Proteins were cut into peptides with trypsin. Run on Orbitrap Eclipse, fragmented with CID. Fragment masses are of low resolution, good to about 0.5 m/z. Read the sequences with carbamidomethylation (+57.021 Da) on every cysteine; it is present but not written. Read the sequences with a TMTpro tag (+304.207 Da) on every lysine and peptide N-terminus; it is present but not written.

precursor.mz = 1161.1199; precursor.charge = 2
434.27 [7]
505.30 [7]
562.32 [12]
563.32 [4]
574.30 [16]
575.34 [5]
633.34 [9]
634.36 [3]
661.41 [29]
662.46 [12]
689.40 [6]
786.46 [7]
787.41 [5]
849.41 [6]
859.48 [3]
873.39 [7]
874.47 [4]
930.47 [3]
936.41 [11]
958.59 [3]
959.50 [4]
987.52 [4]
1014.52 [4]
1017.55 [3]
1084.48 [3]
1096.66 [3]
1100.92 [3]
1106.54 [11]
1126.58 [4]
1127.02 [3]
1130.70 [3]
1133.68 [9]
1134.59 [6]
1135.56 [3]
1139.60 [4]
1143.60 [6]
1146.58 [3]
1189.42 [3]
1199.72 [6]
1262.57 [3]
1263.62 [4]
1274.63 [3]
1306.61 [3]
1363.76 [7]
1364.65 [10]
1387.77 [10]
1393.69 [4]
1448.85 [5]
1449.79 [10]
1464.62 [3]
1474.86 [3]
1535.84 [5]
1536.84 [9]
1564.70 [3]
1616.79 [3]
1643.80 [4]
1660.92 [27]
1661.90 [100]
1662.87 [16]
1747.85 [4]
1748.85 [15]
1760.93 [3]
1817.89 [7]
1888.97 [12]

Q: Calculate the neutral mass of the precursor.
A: Neutral mass: 2320.225 Da; formula: (m/z − 1.00728) × 2.

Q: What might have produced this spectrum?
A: EAGVPTVTEFLSPDTGAAVR - near certain, 99%

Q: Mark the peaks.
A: 434.27 b1; 505.30 b2; 562.32 b3; 563.32 b3 iso1; 574.30 y6; 575.34 y6 iso1; 633.34 a4; 661.41 b4; 662.46 b4 iso1; 689.40 y7; 786.46 y8; 859.48 b6; 873.39 y9; 874.47 y9 iso1; 958.59 b7; 1133.68 y11; 1134.59 y11 iso1; 1262.57 y12; 1363.76 y13; 1448.85 b11; 1535.84 b12; 1643.80 y16-NH3; 1660.92 y16; 1747.85 b14; 1888.97 b16-NH3